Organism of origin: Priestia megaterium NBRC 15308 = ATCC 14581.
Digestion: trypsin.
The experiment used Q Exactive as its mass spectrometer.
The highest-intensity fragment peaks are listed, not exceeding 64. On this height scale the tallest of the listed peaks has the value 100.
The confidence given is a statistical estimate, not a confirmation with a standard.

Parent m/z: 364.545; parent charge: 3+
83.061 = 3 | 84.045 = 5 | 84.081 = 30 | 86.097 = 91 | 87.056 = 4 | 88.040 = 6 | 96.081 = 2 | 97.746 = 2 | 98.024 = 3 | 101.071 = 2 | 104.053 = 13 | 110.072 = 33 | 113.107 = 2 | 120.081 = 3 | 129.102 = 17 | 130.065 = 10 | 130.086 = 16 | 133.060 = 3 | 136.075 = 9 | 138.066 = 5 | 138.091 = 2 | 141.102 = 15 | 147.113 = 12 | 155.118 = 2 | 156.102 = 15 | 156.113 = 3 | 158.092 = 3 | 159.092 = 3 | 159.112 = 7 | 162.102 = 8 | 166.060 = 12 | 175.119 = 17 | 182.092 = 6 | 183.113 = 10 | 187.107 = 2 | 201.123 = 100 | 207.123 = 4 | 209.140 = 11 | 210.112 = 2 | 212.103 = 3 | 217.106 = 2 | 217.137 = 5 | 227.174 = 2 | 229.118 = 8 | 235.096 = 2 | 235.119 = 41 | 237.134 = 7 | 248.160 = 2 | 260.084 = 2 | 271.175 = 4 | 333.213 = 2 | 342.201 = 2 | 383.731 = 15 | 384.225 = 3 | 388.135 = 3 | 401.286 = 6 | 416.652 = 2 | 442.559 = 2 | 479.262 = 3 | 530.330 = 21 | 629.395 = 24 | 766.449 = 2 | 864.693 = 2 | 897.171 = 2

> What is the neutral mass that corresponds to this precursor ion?
Taking the proton mass 1.00728 off the m/z and then multiplying by 3 gives 1090.613 Da.

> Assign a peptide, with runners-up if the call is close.
DIPHVEIIR
Posterior probability: 0.99

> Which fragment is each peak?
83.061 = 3 ? | 84.045 = 5 immonium E-H2O | 84.081 = 30 ? | 86.097 = 91 immonium L/I | 87.056 = 4 ? | 88.040 = 6 a1 | 96.081 = 2 ? | 97.746 = 2 ? | 98.024 = 3 ? | 101.071 = 2 ? | 104.053 = 13 ? | 110.072 = 33 immonium H | 113.107 = 2 ? | 120.081 = 3 ? | 129.102 = 17 ? | 130.065 = 10 ? | 130.086 = 16 ? | 133.060 = 3 ? | 136.075 = 9 ? | 138.066 = 5 ? | 138.091 = 2 ? | 141.102 = 15 ? | 147.113 = 12 ? | 155.118 = 2 ? | 156.102 = 15 ? | 156.113 = 3 ? | 158.092 = 3 y1-NH3 | 159.092 = 3 ? | 159.112 = 7 ? | 162.102 = 8 ? | 166.060 = 12 ? | 175.119 = 17 y1 | 182.092 = 6 ? | 183.113 = 10 ? | 187.107 = 2 ? | 201.123 = 100 a2 | 207.123 = 4 internal PH-CO | 209.140 = 11 internal HV-CO | 210.112 = 2 ? | 212.103 = 3 ? | 217.106 = 2 ? | 217.137 = 5 ? | 227.174 = 2 internal II | 229.118 = 8 b2 | 235.096 = 2 ? | 235.119 = 41 internal PH | 237.134 = 7 internal HV | 248.160 = 2 ? | 260.084 = 2 ? | 271.175 = 4 y2-NH3 | 333.213 = 2 ? | 342.201 = 2 internal VEI | 383.731 = 15 y6^2 | 384.225 = 3 ? | 388.135 = 3 ? | 401.286 = 6 y3 | 416.652 = 2 ? | 442.559 = 2 ? | 479.262 = 3 internal HVEI | 530.330 = 21 y4 | 629.395 = 24 y5 | 766.449 = 2 y6 | 864.693 = 2 ? | 897.171 = 2 ?

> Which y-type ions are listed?
y1, y3, y4, y5 and y6.

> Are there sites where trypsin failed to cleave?
The peptide contains none.